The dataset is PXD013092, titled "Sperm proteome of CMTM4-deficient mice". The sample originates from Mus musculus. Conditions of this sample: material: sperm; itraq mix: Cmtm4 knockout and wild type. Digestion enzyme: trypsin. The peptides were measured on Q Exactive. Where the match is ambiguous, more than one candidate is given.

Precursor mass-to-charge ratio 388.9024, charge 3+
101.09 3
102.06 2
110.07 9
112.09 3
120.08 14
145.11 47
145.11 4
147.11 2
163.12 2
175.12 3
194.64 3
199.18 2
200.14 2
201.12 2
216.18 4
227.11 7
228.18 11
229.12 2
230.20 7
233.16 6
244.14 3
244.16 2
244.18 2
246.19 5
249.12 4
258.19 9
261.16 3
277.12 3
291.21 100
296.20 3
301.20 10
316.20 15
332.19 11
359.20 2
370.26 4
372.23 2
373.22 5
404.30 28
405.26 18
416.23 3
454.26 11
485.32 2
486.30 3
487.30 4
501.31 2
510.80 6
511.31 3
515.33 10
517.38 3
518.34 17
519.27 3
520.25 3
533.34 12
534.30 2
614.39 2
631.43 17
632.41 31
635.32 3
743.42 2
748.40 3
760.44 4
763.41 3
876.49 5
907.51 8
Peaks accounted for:
291.21 y1
194.64 y2(2+)
316.20 y4(2+)
760.44 y5
907.51 y6
454.26 y6(2+)
258.19 b1
405.26 b2
534.30 b3
370.26 y2-H2O
743.42 y5-NH3
230.20 a1
520.25 int(FESR)
102.06 imm. E
112.09 imm. R-NH3
120.08 imm. F
145.11 tag ion
Possible identities:
- (+144.10)-IFESRPK(+144.10) [98%]
Precursor error: -4.5 ppm | Explained intensity: 48% | Backbone bonds with an ion: 5 of 6 | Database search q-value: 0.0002 | Protein's organism: Mus musculus | Measured neutral mass: 1163.685 Da | Order not shown by the fragments: S4-R5